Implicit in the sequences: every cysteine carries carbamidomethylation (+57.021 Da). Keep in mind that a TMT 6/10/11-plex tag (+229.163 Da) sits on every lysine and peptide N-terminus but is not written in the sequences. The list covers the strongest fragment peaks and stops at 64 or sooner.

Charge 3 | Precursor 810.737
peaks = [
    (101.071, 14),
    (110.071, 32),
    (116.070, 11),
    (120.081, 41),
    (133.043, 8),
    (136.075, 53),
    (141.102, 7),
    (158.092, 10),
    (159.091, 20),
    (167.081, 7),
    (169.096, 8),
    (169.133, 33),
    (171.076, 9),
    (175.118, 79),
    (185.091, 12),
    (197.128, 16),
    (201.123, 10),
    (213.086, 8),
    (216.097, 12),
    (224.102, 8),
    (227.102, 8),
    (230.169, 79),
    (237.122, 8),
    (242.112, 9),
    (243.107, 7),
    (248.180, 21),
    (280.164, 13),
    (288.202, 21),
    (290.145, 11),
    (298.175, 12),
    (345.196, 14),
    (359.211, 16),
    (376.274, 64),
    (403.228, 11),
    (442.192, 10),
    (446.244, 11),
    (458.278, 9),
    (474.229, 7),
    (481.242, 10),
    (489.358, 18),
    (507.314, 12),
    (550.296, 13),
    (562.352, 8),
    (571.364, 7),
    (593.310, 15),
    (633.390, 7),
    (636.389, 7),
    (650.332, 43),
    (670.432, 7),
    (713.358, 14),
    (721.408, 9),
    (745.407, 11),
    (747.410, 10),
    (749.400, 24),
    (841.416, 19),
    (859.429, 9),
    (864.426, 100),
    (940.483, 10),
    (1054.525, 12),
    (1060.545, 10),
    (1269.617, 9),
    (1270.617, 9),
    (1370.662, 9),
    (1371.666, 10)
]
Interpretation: ESFGVDPVTSQNVQYFLDR - 99%
Modifications: only the fixed ones | Formula: C106[13C]4H165N26[15N]O35 | Monoisotopic mass: 2429.2066 Da | Matched intensity: 66% | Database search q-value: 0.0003 | Protein match: [Pyruvate dehydrogenase (acetyl-transferring)] kinase isozyme 1, mitochondrial (Pdk1, Q8BFP9) | Location: 165-183 | Measured neutral mass: 2429.189 Da
Peak labels:
864.426	b6
230.169	intact tag
175.118	y1
136.075	immonium Y
650.332	b4
120.081	immonium F
169.133	int PV-CO
749.400	b5
841.416	y6
197.128	int PV
359.211	b1
593.310	b3
713.358	y5
101.071	immonium Q
280.164	int PVT-H2O
550.296	y4
185.091	int DP-CO
1054.525	y8
298.175	int PVT
216.097	int SQ
403.228	y3
446.244	b2
290.145	y2
201.123	int VT
940.483	y7
1371.666	y11 isotope
1060.545	b8
158.092	y1-NH3
721.408	a5
1270.617	y10 isotope
1269.617	y10
1370.662	y11
213.086	int DP
243.107	int QN

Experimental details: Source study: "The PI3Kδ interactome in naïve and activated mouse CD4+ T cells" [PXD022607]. The sample material stems from Mus musculus. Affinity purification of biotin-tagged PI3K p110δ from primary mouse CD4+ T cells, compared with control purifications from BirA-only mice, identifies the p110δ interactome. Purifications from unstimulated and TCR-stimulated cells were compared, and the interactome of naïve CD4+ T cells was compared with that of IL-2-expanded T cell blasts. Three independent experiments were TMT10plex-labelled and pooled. Conditions of this sample: material: CD4+ T cell blasts; extract: streptavidin affinity purification; mixed: p110δ-AviTag vs control pull-down, unstimulated vs TCR-stimulated. The peptides come from proteins digested with trypsin. These are HCD spectra acquired on Q Exactive Plus.